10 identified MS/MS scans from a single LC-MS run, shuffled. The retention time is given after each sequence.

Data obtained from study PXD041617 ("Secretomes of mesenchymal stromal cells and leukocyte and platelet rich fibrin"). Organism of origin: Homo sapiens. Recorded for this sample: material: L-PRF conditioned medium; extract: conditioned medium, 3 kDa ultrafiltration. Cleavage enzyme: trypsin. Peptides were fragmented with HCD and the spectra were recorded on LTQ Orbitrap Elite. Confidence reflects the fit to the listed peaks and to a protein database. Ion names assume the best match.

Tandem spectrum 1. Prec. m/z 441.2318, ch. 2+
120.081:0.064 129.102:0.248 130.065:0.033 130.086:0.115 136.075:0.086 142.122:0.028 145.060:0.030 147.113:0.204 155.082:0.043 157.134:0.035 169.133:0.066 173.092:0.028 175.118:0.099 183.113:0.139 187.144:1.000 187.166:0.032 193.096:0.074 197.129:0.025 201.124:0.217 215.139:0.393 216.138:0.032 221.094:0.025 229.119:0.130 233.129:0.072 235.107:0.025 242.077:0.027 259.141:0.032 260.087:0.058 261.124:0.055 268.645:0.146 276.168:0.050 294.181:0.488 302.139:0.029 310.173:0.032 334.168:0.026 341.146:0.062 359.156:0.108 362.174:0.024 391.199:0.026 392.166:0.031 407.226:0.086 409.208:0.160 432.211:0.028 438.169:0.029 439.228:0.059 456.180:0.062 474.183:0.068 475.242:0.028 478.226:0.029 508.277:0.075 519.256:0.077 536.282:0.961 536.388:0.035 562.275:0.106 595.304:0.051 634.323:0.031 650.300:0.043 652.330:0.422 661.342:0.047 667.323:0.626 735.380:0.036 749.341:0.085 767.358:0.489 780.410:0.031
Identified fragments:
mz,ion
175.118,y1
276.168,y2
439.228,y3
536.282,y4
268.645,y4²⁺
667.323,y5
334.168,y5²⁺
780.410,y6
215.139,b2
259.141,y2-NH3
519.256,y4-NH3
650.300,y5-NH3
197.129,b2-H2O
187.144,a2
233.129,int(PY-CO)
261.124,int(PY)
362.174,int(PYT)
392.166,int(MPY)
136.075,immonium Y
Suggested sequence: TLMPYTR (0.99)
Recorded at 38.6 min

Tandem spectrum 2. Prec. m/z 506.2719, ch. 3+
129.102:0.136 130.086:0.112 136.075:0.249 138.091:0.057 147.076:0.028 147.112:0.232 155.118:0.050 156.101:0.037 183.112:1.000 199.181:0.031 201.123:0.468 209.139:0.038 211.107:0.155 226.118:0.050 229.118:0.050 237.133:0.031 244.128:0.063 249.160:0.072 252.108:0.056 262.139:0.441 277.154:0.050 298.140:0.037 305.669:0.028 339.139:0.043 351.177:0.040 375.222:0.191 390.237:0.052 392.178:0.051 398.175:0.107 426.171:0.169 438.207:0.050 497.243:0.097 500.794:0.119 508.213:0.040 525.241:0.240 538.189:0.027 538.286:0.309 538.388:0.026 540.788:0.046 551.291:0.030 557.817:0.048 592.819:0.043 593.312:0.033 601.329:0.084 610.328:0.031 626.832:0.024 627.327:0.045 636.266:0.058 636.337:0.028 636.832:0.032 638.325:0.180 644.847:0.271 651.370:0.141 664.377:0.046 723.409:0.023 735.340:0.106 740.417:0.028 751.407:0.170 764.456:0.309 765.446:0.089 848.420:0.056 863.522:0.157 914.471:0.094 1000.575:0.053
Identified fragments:
mz,ion
147.112,y1
262.139,y2
375.222,y3
538.286,y4
651.370,y5
764.456,y6
863.522,y7
1000.575,y8
500.794,y8²⁺
557.817,y9²⁺
601.329,y10²⁺
644.847,y11²⁺
229.118,b2
129.102,y1-H2O
130.086,y1-NH3
244.128,y2-H2O
592.819,y10-NH3²⁺
636.337,y11-NH3²⁺
211.107,b2-H2O
298.140,b3-H2O
636.266,b6-H2O
735.340,b7-H2O
848.420,b8-H2O
201.123,a2
209.139,int(HV-CO)
237.133,int(HV)
249.160,int(IY-CO)
252.108,int(NH)
277.154,int(IY)
339.139,int(SNH)
351.177,int(NHV)
390.237,int(LIY)
392.178,int(YLD)
426.171,int(SSNH)
438.207,int(SNHV)
136.075,immonium Y
Suggested sequence: EVSSNHVLIYLDK (0.99)
Recorded at 59.7 min

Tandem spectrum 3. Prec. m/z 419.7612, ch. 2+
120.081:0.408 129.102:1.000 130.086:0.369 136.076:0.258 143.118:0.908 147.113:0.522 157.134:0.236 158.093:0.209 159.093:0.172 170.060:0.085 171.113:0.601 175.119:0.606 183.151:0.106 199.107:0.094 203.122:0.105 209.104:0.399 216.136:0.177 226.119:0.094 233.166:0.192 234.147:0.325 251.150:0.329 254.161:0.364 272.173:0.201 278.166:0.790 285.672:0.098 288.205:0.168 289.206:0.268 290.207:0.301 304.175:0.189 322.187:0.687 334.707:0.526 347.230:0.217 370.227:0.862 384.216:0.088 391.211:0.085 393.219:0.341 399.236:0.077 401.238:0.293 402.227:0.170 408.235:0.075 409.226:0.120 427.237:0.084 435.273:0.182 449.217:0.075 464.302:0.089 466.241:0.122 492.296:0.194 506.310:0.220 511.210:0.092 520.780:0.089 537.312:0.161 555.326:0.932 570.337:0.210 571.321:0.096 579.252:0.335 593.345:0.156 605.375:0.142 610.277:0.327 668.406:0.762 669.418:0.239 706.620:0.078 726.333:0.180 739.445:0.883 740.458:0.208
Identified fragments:
mz,ion
147.113,y1
234.147,y2
347.230,y3
555.326,y5
278.166,y5²⁺
668.406,y6
334.707,y6²⁺
739.445,y7
370.227,y7²⁺
171.113,b2
492.296,b5
605.375,b6
129.102,y1-H2O
130.086,y1-NH3
216.136,y2-H2O
401.238,y4-NH3
537.312,y5-H2O
143.118,a2
209.104,int(HA)
251.150,int(LH)
322.187,int(ALH)
435.273,int(LHAL)
Suggested sequence: VALHALSK (0.99)
Recorded at 25.3 min

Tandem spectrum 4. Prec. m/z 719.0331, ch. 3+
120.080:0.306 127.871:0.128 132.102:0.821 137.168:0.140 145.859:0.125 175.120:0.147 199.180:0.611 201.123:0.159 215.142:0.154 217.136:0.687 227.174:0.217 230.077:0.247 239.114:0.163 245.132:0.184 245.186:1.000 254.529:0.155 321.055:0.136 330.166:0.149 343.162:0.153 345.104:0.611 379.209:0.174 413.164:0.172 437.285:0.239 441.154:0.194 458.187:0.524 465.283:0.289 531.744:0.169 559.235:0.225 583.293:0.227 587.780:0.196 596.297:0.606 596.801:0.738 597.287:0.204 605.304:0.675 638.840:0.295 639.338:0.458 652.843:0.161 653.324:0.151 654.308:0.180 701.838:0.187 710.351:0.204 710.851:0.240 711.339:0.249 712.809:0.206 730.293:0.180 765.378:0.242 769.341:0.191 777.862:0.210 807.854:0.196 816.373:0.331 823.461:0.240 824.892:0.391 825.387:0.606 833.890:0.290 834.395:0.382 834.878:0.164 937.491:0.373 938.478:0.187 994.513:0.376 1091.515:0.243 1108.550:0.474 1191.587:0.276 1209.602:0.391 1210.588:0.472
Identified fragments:
mz,ion
132.102,y1
245.186,y2
227.174,b2
465.283,b4
937.491,b8
994.513,b9
1108.550,b10
1209.602,b11
605.304,b11²⁺
833.890,b15²⁺
816.373,y7-NH3
1091.515,b10-NH3
1191.587,b11-H2O
596.297,b11-H2O²⁺
652.843,b12-H2O²⁺
653.324,b12-NH3²⁺
710.351,b13-H2O²⁺
710.851,b13-NH3²⁺
824.892,b15-H2O²⁺
825.387,b15-NH3²⁺
199.180,a2
437.285,a4
217.136,int(IM-CO)
230.077,int(DN)
239.114,int(TH)
245.132,int(IM)
330.166,int(TLD)
343.162,int(LDN)
345.104,int(DND)
458.187,int(LDND)
120.080,immonium F
596.801,b11-H2O²⁺+i
834.395,b15²⁺+i
Suggested sequence: IITHPNFNGNTLDNDIMLI (0.99)
Recorded at 133.4 min

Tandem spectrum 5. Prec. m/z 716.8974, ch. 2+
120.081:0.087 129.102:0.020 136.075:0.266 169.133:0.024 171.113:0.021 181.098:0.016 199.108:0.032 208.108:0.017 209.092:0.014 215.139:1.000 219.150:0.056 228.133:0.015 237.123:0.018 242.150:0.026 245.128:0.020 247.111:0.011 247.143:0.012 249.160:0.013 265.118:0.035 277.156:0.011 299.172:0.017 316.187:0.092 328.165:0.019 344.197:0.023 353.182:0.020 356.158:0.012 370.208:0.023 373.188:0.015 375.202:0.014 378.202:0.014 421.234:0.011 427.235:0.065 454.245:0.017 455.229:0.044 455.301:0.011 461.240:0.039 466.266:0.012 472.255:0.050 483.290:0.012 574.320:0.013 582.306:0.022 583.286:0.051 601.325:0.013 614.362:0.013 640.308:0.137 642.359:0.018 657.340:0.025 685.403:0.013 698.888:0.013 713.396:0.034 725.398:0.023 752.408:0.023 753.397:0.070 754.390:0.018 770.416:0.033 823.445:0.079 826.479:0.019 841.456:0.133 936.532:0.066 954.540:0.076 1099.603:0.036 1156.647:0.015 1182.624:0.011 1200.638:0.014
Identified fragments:
mz,ion
215.139,y2
316.187,y3
373.188,b3
472.255,b4
657.340,b6
770.416,b7
841.456,b8
954.540,b9
461.240,y4-H2O
574.320,y5-H2O
208.108,b2-H2O
209.092,b2-NH3
356.158,b3-NH3
454.245,b4-H2O
455.229,b4-NH3
582.306,b5-H2O
583.286,b5-NH3
640.308,b6-NH3
752.408,b7-H2O
753.397,b7-NH3
823.445,b8-H2O
936.532,b9-H2O
1099.603,b10-H2O
1200.638,b11-H2O
171.113,int(GL)
181.098,int(TP-H2O)
199.108,int(TP)
219.150,int(FV-CO)
228.133,int(VQ)
237.123,int(YT-CO)
242.150,int(GLA)
245.128,int(PF)
247.143,int(FV)
249.160,int(LY-CO)
265.118,int(YT)
277.156,int(LY)
299.172,int(QGL)
344.197,int(PFV)
370.208,int(QGLA)
375.202,int(FVQ)
378.202,int(LYT)
642.359,int(PFVQGL)
120.081,immonium F
136.075,immonium Y
Suggested sequence: QPFVQGLALYTPV (0.99)
Recorded at 148.0 min

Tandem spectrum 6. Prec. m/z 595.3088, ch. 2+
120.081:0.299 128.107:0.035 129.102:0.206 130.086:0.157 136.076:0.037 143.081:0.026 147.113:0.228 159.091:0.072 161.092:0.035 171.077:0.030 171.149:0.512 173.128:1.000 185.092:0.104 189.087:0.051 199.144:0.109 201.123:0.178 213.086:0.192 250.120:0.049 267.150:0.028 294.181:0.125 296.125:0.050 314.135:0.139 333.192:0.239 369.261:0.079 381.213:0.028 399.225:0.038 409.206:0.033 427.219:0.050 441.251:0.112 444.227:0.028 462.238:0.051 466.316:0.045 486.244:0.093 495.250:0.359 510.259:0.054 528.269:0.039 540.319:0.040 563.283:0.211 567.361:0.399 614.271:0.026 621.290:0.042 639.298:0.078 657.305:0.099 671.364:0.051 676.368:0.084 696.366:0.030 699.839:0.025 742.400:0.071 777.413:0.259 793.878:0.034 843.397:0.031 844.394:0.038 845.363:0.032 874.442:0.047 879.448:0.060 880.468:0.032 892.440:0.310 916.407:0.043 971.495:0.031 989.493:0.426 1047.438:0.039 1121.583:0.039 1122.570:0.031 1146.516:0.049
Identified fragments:
mz,ion
147.113,y1
333.192,y2
462.238,y3
563.283,y4
676.368,y5
777.413,y6
892.440,y7
989.493,y8
495.250,y8²⁺
201.123,b2
129.102,y1-H2O
130.086,y1-NH3
444.227,y3-H2O
486.244,y8-H2O²⁺
173.128,a2
185.092,int(PD-CO)
213.086,int(PD)
296.125,int(PDT-H2O)
314.135,int(PDT)
427.219,int(PDTI)
528.269,int(PDTIT)
657.305,int(PDTITE)
159.091,immonium W
Suggested sequence: TVPDTITEWK (0.99)
Recorded at 64.5 min

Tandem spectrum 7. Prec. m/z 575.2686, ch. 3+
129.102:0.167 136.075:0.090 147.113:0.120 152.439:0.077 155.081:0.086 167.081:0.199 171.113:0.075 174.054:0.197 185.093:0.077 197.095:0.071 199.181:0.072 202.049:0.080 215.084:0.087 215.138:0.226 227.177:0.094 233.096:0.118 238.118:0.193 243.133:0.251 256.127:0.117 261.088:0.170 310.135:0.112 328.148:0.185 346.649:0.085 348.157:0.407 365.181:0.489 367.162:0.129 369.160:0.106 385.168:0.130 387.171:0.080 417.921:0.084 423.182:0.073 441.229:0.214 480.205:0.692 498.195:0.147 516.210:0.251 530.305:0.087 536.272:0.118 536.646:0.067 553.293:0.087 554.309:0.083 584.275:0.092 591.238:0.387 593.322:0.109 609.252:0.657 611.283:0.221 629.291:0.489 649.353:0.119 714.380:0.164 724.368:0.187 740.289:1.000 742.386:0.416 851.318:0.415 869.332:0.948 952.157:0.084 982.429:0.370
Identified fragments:
mz,ion
147.113,y1
365.181,y2
480.205,y3
609.252,y4
740.289,y5
869.332,y6
982.429,y7
387.171,b4
516.210,b5
629.291,b6
742.386,b7
129.102,y1-H2O
348.157,y2-NH3
591.238,y4-H2O
851.318,y6-H2O
369.160,b4-H2O
498.195,b5-H2O
611.283,b6-H2O
724.368,b7-H2O
714.380,a7
155.081,int(GP)
199.181,int(LL-CO)
215.138,int(EL-CO)
227.177,int(LL)
233.096,int(EM-CO)
238.118,int(GPT-H2O)
243.133,int(EL)
256.127,int(GPT)
261.088,int(EM)
328.148,int(PTE)
385.168,int(GPTE)
Suggested sequence: MGPTELLIEMEDW(diox)K (0.90)
Recorded at 147.0 min

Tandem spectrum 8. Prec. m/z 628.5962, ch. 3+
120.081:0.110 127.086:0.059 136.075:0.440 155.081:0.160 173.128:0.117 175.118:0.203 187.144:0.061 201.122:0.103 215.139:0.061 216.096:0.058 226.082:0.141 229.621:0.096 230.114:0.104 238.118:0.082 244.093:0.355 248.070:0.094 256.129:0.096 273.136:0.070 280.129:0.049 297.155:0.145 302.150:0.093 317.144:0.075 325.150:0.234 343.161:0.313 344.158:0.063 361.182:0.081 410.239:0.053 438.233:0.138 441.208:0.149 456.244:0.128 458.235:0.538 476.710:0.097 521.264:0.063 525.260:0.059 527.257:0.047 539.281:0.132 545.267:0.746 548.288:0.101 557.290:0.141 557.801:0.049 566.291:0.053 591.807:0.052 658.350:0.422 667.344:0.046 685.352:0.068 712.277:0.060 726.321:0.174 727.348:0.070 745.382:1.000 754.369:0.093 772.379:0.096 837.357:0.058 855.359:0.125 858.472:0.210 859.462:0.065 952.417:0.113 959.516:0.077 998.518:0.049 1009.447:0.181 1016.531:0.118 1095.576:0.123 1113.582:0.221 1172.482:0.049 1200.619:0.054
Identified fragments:
mz,ion
175.118,y1
566.291,y4
726.321,y5
855.359,y6
952.417,y7
476.710,y7²⁺
1009.447,y8
1172.482,y9
248.070,b2
712.277,b6
548.288,y4-H2O
837.357,y6-H2O
120.081,immonium F
136.075,immonium Y
Suggested sequence: SC(cam)YPGFYGPEC(cam)EYVR (0.99)
Recorded at 81.8 min

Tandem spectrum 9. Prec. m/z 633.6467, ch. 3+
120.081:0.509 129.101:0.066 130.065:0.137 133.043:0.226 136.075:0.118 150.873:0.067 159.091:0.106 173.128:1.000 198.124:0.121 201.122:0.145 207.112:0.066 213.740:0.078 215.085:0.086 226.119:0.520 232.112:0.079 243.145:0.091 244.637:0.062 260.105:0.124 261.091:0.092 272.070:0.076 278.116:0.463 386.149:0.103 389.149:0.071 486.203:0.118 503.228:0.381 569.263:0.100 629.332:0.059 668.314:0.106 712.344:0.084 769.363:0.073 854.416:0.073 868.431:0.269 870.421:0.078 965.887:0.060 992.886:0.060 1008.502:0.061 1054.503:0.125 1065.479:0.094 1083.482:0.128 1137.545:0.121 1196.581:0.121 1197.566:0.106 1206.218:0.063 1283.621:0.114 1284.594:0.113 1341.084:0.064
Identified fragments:
mz,ion
278.116,y2
503.228,y4
201.122,b2
712.344,b6
769.363,b7
868.431,b8
1054.503,b9
1283.621,b11
260.105,y2-H2O
389.149,y3-NH3
486.203,y4-NH3
1137.545,b10-H2O
173.128,a2
198.124,int(PQ-CO)
226.119,int(PQ)
386.149,int(PQC(cam))
133.043,immonium C(cam)
159.091,immonium W
Suggested sequence: SITC(cam)IHGVWTQLPQC(cam)V (0.99)
Recorded at 106.7 min

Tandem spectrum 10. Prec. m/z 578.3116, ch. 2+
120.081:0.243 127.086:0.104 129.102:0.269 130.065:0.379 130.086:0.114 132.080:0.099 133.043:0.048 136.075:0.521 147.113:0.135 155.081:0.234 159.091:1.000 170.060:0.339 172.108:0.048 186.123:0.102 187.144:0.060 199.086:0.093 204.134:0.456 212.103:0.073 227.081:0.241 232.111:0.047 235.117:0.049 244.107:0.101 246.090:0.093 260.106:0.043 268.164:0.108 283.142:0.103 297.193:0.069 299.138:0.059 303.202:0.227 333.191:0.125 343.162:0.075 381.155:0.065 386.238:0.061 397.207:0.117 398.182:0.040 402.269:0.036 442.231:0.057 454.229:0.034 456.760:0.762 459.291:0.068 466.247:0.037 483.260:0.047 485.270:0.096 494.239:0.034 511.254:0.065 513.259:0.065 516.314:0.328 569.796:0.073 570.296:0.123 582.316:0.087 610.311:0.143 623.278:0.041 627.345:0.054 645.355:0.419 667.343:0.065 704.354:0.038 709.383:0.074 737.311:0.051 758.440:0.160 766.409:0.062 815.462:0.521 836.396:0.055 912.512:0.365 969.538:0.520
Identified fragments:
mz,ion
147.113,y1
204.134,y2
303.202,y3
402.269,y4
459.291,y5
516.314,y6
645.355,y7
758.440,y8
815.462,y9
912.512,y10
456.760,y10²⁺
969.538,y11
485.270,y11²⁺
244.107,b2
398.182,b4
129.102,y1-H2O
130.086,y1-NH3
186.123,y2-H2O
627.345,y7-H2O
569.796,prec-NH3²⁺
127.086,int(GP-CO)
155.081,int(GP)
212.103,int(GPG)
268.164,int(PGL)
343.162,int(EGGV)
397.207,int(PGLE)
454.229,int(PGLEG)
511.254,int(PGLEGG)
159.091,immonium W
Suggested sequence: WGPGLEGGVVGK (0.99)
Recorded at 65.2 min